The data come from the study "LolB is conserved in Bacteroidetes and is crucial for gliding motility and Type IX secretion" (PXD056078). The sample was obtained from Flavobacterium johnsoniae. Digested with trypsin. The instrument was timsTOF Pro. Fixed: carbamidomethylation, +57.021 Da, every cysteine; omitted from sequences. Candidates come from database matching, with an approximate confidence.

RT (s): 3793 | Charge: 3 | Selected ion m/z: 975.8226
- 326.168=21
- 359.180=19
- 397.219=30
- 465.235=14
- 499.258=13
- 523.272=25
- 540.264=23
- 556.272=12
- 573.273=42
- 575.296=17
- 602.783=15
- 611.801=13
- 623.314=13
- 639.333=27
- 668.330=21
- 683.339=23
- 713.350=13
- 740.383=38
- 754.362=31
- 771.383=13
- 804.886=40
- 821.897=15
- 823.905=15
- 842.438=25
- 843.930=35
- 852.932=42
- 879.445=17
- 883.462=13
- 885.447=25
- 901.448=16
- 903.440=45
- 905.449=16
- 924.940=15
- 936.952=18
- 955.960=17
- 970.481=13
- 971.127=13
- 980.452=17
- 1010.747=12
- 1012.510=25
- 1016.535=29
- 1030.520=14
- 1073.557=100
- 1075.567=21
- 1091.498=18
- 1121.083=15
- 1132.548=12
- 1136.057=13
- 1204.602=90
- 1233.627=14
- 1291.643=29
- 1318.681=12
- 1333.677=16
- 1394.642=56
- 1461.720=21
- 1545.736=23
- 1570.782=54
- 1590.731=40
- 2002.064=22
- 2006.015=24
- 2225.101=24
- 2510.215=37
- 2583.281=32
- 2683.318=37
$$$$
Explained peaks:
b3-H2O	326.17
y4	540.26
y5	639.33
b7-H2O	683.34
y6	740.38
y14++	823.91
y15-NH3++	843.93
b9-H2O	883.46
y7-H2O	885.45
b9	901.45
y7	903.44
y8	1016.54
y9	1073.56
b11-H2O	1091.50
y10	1204.60
y24++	1291.64
b14	1394.64
b16-H2O	1590.73
b20-NH3	2006.02
y20	2225.10
y25	2683.32
Candidate peptides:
- ELTAGTQSIEGLGDITIMGLYTVYETK with a sodium ion in place of a proton (+21.982 Da); the site is not settled: 90%
Observed mass: 2924.446 Da